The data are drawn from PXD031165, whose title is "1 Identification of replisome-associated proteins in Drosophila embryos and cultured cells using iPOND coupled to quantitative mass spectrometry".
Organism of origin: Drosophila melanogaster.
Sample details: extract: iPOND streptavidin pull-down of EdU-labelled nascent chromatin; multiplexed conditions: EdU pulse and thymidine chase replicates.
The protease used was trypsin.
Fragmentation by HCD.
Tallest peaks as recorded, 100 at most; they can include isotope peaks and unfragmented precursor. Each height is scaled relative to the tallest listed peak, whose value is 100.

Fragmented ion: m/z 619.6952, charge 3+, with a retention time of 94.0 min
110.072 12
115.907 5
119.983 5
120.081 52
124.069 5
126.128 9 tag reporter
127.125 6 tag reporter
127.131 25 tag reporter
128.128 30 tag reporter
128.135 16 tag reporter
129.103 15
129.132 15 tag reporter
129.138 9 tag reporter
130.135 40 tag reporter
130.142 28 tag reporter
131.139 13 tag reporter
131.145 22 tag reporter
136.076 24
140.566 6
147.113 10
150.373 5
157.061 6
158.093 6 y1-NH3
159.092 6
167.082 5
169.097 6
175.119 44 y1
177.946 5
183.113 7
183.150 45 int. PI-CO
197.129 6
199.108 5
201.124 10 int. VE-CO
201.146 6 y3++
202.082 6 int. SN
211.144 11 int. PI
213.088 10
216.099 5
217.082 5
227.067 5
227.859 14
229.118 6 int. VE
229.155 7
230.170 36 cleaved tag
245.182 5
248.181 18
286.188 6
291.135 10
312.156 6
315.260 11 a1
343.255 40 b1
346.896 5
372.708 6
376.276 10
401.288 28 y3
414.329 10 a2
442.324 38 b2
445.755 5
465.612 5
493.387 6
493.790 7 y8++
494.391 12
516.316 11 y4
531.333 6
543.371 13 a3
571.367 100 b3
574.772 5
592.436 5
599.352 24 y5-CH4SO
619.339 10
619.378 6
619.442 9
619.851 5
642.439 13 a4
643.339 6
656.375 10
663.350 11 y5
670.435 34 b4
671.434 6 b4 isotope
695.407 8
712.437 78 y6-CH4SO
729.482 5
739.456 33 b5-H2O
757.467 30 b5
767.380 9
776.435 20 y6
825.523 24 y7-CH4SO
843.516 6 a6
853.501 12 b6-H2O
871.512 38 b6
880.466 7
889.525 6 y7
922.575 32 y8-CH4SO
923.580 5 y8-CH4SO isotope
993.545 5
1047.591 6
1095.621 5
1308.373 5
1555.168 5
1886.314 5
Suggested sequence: (tmt)-IVEVSNPIIM(ox)DLLR
Estimated probability: 99%
Modifications: a TMT 6/10/11-plex tag on the N-terminus and oxidation on M10 | Elemental formula: C80[13C]4H146N19[15N]O24S | Error: -0.3 ppm | Share of listed intensity explained: 69% | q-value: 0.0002 | Source protein: Lon protease homolog, mitochondrial (Lon, Q7KUT2) | Position in protein: 111-124 | Organism: Drosophila melanogaster | Residues whose order the peaks leave open: none